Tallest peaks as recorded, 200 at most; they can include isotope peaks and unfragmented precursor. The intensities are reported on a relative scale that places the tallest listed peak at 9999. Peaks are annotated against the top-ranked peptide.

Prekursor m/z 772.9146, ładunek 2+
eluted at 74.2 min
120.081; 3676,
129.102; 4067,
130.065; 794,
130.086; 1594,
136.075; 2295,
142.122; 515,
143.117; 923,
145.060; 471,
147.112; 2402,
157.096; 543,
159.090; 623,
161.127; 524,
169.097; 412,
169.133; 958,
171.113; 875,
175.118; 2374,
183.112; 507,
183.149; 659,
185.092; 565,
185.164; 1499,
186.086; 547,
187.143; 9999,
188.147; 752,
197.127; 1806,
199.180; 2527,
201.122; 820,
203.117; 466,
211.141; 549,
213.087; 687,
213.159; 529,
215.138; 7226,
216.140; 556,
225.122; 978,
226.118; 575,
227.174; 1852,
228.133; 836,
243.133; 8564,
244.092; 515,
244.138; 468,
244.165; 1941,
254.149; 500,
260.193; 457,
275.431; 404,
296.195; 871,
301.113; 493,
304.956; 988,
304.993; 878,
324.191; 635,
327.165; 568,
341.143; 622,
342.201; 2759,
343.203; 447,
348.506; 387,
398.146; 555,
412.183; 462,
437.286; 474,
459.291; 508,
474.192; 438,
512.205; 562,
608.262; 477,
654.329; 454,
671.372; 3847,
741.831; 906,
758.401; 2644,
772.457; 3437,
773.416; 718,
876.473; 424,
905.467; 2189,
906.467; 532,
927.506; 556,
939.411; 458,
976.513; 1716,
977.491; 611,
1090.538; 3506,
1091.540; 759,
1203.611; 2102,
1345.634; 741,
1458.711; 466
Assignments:
  243.133 b2
  215.138 a2
  129.102 y1-H2O
  671.372 y6
  120.081 Imm-F
  1090.538 y10
  342.201 b3
  758.401 y7
  147.112 y1
  905.467 y8
  976.513 y9
  130.086 y1-NH3
  185.164 int LV-CO
  225.122 b2-H2O
  228.133 int IN
  1091.540 y10 iso1
  213.087 int PD
  324.191 b3-H2O
  341.143 int PDQ
  185.092 int SP
  216.140 a2 iso1
  186.086 int NA
  157.096 int SP-CO
  906.467 y8 iso1
  213.159 int LV
  244.092 int DQ
  459.291 y4
  244.138 b2 iso1
  412.183 int PDQA
  260.193 y2
  343.203 b3 iso1
Best hit: ELVINAFSPDQALK 0.99
Mods: none | Elemental formula: C70H113N17O22 | Intensity explained: 52% | Bonds covered: 10 of 13 | Protein: Ectopic P granules protein 5 homolog (Epg5, Q80TA9) | Organism: Mus musculus | Measured neutral mass: 1543.815 Da

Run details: The sample is from Mus musculus. Sample details: material: male germ cells; fraction: fraction 3. The digest was prepared with trypsin. Peptides were fragmented with HCD and the spectra were recorded on Q Exactive HF.